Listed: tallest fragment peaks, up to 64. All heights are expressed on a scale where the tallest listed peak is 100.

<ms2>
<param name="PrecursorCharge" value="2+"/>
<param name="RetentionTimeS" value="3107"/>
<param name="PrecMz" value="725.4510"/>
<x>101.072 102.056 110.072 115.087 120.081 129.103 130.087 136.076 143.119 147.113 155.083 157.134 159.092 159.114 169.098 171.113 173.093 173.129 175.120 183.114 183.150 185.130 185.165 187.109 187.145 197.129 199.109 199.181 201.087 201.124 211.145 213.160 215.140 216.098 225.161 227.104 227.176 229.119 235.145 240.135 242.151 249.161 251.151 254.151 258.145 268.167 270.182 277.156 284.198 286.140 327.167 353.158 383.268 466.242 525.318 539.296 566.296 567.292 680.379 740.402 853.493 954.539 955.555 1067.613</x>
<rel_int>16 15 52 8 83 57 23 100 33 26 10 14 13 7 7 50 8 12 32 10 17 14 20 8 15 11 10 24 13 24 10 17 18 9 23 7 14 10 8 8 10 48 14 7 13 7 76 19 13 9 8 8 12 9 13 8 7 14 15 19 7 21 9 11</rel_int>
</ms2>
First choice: GLVLITLSQHLQK (99%)
PTMs: none; Theoretical neutral mass: 1448.8715 Da; Precursor error: +11.0 ppm; Protein match: Albumin (ALB, Q6WDN9); Order not shown by the fragments: G1-L2, S8-Q9, H10-Q12
Annotation: 101.072 -> imm. Q, 110.072 -> imm. H, 129.103 -> y1-H2O+, 130.087 -> y1-NH3+, 143.119 -> a2+, 147.113 -> y1+, 171.113 -> b2+, 258.145 -> y2-NH3+, 270.182 -> b3+, 353.158 -> int. SQH, 383.268 -> b4+, 466.242 -> int. LSQH, 525.318 -> y4+, 740.402 -> y6+, 853.493 -> y7+, 954.539 -> y8+, 1067.613 -> y9+

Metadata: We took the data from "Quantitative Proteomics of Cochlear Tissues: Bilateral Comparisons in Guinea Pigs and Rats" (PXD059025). The study's record names Rattus norvegicus and Cavia porcellus. The sample: run type: fraction series; material: cochlea (whole tissue); health: healthy; extract: SDS-PAGE in-gel trypsin digest; fraction: gel slice 4. The peptides result from digestion with trypsin. Peptides were fragmented with HCD and the spectra were recorded on Q Exactive.